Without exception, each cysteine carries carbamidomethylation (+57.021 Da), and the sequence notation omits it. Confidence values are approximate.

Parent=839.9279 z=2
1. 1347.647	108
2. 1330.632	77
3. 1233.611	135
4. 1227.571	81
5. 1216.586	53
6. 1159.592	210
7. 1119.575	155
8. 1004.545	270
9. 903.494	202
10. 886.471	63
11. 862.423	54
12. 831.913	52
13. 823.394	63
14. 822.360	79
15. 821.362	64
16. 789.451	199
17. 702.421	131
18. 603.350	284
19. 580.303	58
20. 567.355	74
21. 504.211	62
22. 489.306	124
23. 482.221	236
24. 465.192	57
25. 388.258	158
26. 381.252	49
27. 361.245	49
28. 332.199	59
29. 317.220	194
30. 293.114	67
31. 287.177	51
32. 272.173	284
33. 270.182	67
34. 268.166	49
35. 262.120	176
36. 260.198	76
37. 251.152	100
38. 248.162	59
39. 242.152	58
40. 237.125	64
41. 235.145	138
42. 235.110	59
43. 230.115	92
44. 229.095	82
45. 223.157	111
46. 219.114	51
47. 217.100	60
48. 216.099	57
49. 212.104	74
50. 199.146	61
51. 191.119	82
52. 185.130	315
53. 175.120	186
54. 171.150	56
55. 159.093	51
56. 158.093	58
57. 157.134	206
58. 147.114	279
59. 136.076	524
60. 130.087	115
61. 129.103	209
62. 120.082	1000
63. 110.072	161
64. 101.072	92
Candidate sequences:
- LAFNNDTNSVNTAGIK	99%
PTMs: none
Chemical formula: C71H115N21O26
Theoretical neutral mass: 1677.8322 Da
Precursor mass error: +5.4 ppm
Share of listed intensity explained: 59%
Cleavages seen: 14 of 15
Source protein: Sam51p (SAM51, A0A1D8PN01)
Protein positions: 478-493
Residues whose order the peaks leave open: L1-A2
Matched peaks:
1. 1347.647	108 y13
2. 1330.632	77 y13-NH3
3. 1233.611	135 y12
4. 1227.571	81 none
5. 1216.586	53 y12-NH3
6. 1159.592	210 none
7. 1119.575	155 y11
8. 1004.545	270 y10
9. 903.494	202 y9
10. 886.471	63 y9-NH3
11. 862.423	54 none
12. 831.913	52 none
13. 823.394	63 none
14. 822.360	79 none
15. 821.362	64 none
16. 789.451	199 y8
17. 702.421	131 y7
18. 603.350	284 y6
19. 580.303	58 none
20. 567.355	74 none
21. 504.211	62 none
22. 489.306	124 y5
23. 482.221	236 none
24. 465.192	57 none
25. 388.258	158 y4
26. 381.252	49 none
27. 361.245	49 none
28. 332.199	59 b3
29. 317.220	194 y3
30. 293.114	67 none
31. 287.177	51 none
32. 272.173	284 none
33. 270.182	67 none
34. 268.166	49 none
35. 262.120	176 internal FN
36. 260.198	76 y2
37. 251.152	100 none
38. 248.162	59 none
39. 242.152	58 internal AGI
40. 237.125	64 none
41. 235.145	138 none
42. 235.110	59 none
43. 230.115	92 internal TAG
44. 229.095	82 internal NN
45. 223.157	111 none
46. 219.114	51 internal AF
47. 217.100	60 none
48. 216.099	57 internal TN
49. 212.104	74 internal TAG-H2O
50. 199.146	61 none
51. 191.119	82 internal AF-CO
52. 185.130	315 b2
53. 175.120	186 none
54. 171.150	56 none
55. 159.093	51 none
56. 158.093	58 none
57. 157.134	206 a2
58. 147.114	279 y1
59. 136.076	524 none
60. 130.087	115 y1-NH3
61. 129.103	209 y1-H2O
62. 120.082	1000 imm(F)
63. 110.072	161 none
64. 101.072	92 none

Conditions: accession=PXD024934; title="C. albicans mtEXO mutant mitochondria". Sample organism: Candida albicans. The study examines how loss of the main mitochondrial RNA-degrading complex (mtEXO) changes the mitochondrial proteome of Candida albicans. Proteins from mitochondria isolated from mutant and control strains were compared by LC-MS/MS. Sample conditions: material: isolated mitochondria; extract: FASP trypsin digest. Protein cleavage by trypsin. Recorded with HCD fragmentation (instrument: LTQ Orbitrap Elite).